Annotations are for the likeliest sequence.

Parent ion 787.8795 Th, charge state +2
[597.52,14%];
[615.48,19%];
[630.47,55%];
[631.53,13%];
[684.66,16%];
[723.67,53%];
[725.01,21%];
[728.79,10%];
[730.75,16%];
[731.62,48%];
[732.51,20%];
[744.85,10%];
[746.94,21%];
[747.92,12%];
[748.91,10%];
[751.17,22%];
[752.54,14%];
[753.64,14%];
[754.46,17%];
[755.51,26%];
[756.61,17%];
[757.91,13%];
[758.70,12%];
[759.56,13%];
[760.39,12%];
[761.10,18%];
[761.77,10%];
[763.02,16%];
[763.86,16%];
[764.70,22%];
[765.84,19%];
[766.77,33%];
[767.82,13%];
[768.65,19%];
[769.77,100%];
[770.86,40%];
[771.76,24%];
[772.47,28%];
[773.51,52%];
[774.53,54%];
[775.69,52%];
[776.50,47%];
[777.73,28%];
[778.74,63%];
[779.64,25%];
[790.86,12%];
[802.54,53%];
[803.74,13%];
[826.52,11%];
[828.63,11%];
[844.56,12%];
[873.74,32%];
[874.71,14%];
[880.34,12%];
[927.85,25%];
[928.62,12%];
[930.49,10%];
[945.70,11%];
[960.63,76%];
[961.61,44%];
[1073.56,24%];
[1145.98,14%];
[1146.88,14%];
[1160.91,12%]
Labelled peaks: 630.47 (y6), 802.54 (y8), 873.74 (y9), 960.63 (y10), 615.48 (b6), 773.51 (b8), 844.56 (b9), 597.52 (b6-18), 755.51 (b8-18), 826.52 (b9-18), 731.62 (y7 or y15^2+), 778.74 (prec-18^2+), 631.53 (y6 isotope), 803.74 (y8 isotope), 874.71 (y9 isotope), 961.61 (y10 isotope)
Candidate: LDDASISAATPADAEK
Confidence in the match: 90%
Mass error: -1.7 ppm
Precursor neutral mass: 1573.744 Da
Order not fixed by the main ion series: L1-I6, P11-K16

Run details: The specimen is from Selaginella moellendorffii. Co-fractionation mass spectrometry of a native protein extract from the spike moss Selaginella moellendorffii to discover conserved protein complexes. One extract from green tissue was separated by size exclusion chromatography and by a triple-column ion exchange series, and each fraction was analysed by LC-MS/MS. Experimental condition: run type: fraction series; material: green tissue; extract: native protein extract, size exclusion chromatography; fraction: SEC fraction 20. Cleavage enzyme: trypsin. Tandem mass spectra were obtained on Orbitrap Fusion Lumos. Fragment masses are of low resolution, good to about 0.5 m/z.